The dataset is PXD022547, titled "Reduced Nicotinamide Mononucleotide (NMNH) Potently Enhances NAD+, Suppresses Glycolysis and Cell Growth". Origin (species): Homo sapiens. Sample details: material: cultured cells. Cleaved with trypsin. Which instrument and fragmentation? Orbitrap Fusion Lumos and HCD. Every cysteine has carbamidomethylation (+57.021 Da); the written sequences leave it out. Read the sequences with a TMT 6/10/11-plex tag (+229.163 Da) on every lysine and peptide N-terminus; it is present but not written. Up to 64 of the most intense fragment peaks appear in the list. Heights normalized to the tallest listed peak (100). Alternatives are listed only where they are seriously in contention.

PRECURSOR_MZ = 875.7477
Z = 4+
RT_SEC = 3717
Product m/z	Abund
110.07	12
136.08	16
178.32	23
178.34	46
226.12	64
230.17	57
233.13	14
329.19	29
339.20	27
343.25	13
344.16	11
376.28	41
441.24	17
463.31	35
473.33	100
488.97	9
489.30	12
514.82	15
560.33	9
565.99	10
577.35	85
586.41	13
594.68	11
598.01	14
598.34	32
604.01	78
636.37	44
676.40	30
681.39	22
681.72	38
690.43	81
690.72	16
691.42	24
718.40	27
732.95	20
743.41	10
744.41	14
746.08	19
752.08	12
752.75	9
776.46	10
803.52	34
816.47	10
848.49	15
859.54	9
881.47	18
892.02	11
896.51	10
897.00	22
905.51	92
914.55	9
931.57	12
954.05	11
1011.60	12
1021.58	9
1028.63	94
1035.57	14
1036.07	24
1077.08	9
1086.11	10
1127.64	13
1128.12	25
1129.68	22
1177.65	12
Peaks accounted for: 376.28 is y1; 463.31 is y2; 577.35 is y3; 690.43 is y4; 803.52 is y5; 931.57 is y6; 1028.63 is y7; 514.82 is y7²⁺; 1129.68 is y8; 343.25 is b1; 744.41 is b5; 881.47 is b6; 441.24 is b6²⁺; 676.40 is b8²⁺; 732.95 is b9²⁺; 488.97 is b9³⁺; 776.46 is b10²⁺; 848.49 is b12²⁺; 565.99 is b12³⁺; 905.51 is b13²⁺; 604.01 is b13³⁺; 954.05 is b14²⁺; 636.37 is b14³⁺; 1035.57 is b15²⁺; 690.72 is b15³⁺; 914.55 is y6-NH3; 1011.60 is y7-NH3; 896.51 is b13-H2O²⁺; 897.00 is b13-NH3²⁺; 226.12 is internal-PQ; 339.20 is internal-PQI; 110.07 is imm(H); 136.08 is imm(Y); 230.17 is tag ion; 489.30 is b9³⁺ iso1; 1036.07 is b15²⁺ iso1
Call: IAESNHIKLSGSNPYTTVTPQIINSK 0.99
Elemental formula: C147[13C]12H262N37[15N]3O47; Monoisotopic mass: 3498.9655 Da; Error: -1.1 ppm; Matched intensity: 66%; Bond coverage: 18 of 25; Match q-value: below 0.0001; Measured neutral mass: 3498.962 Da; Residues the ladder does not order: A2-N5, I7-K8, G11-S12, T16-V18